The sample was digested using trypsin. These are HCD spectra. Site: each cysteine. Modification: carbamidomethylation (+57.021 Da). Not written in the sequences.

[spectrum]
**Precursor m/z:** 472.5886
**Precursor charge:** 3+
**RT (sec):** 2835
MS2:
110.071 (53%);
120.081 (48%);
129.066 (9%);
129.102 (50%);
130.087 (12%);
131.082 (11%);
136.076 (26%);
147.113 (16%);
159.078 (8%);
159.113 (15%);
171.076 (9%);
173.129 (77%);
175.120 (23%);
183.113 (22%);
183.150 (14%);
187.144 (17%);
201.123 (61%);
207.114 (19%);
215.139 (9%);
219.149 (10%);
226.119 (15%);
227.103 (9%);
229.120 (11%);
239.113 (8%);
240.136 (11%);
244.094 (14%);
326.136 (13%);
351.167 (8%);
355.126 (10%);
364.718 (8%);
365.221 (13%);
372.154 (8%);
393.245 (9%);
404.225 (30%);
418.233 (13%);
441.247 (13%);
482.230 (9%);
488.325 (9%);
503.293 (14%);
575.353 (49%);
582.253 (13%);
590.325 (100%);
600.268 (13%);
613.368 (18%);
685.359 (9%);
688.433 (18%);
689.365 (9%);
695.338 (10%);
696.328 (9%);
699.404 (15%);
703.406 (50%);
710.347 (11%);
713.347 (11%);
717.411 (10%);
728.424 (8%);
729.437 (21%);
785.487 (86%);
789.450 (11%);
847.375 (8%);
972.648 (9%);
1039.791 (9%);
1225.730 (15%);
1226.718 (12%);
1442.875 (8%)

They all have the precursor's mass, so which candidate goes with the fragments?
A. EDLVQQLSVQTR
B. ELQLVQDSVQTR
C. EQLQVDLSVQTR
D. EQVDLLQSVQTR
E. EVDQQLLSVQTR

E (EVDQQLLSVQTR).

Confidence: 0.99
Peak annotations: y1 = 175.120; y3 = 404.225; y4 = 503.293; y5 = 590.325; y6 = 703.406; b2 = 229.120; b5 = 600.268; b6 = 713.347; b3-H2O = 326.136; b5-H2O = 582.253; b6-H2O = 695.338; b6-NH3 = 696.328; a2 = 201.123; internal DQQ = 372.154